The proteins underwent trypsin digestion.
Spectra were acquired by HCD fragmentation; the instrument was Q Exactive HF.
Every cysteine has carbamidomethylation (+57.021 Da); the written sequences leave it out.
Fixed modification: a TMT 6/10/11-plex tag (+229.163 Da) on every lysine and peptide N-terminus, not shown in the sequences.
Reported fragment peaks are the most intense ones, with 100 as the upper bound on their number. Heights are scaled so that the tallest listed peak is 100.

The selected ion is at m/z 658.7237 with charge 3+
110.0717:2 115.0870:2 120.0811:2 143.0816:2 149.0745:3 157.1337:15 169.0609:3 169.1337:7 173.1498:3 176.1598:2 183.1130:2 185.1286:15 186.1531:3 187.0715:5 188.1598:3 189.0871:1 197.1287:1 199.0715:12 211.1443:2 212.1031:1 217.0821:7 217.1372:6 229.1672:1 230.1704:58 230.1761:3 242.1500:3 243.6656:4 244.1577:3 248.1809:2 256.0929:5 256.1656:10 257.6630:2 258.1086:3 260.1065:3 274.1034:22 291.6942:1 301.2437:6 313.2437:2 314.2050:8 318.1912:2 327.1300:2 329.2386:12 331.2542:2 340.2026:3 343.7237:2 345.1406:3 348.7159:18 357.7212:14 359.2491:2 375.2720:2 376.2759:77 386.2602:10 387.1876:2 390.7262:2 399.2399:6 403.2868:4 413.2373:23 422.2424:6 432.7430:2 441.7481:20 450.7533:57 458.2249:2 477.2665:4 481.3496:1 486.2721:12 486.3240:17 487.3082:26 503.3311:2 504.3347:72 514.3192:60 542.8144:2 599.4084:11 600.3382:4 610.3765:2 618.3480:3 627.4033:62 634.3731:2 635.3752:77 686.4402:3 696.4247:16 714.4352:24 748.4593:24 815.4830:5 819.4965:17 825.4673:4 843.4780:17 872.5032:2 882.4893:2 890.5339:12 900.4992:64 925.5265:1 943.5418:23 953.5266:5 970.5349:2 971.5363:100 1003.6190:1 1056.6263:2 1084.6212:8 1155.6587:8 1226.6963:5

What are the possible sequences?
VGQLSEGAIAAIMQK
How sure: firm, 99%
Other candidates: n/a

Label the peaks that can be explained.
115.0870 [internal-AA-CO], 143.0816 [internal-AA], 157.1337 [internal-AI-CO], 169.0609 [internal-EG-H2O], 185.1286 [internal-AI], 187.0715 [internal-EG], 189.0871 [internal-SE-CO], 199.0715 [internal-SE-H2O], 217.0821 [internal-SE], 230.1704 [whole tag], 242.1500 [internal-QL], 244.1577 [y_2-NH3++], 256.0929 [internal-SEG-H2O], 256.1656 [internal-AIA], 258.1086 [internal-EGA], 260.1065 [internal-MQ], 274.1034 [internal-SEG], 301.2437 [a_1], 318.1912 [y_3++], 329.2386 [b_1], 345.1406 [internal-SEGA], 359.2491 [y_1-NH3], 376.2759 [y_1], 386.2602 [b_2], 387.1876 [internal-LSEG], 458.2249 [internal-QLSE], 486.3240 [a_3], 487.3082 [y_2-NH3], 504.3347 [y_2], 514.3192 [b_3], 599.4084 [a_4], 610.3765 [b_4-NH3], 618.3480 [y_3-NH3], 627.4033 [b_4], 635.3752 [y_3], 686.4402 [a_5], 696.4247 [b_5-H2O], 714.4352 [b_5], 748.4593 [y_4], 815.4830 [a_6], 819.4965 [y_5], 825.4673 [b_6-H2O], 843.4780 [b_6], 872.5032 [a_7], 882.4893 [b_7-H2O], 890.5339 [y_6], 900.4992 [b_7], 943.5418 [a_8], 953.5266 [b_8-H2O], 971.5363 [b_8], 1003.6190 [y_7], 1056.6263 [a_9], 1084.6212 [b_9], 1155.6587 [b_10], 1226.6963 [b_11]

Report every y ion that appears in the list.
y1, y2, y3, y4, y5, y6 and y7.

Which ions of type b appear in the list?
b1, b2, b3, b4, b5, b6, b7, b8, b9, b10 and b11.

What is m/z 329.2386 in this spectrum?
m/z 329.2386 is labelled b_1, which refers to the first residue (V), charge 1+.

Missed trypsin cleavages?
Zero.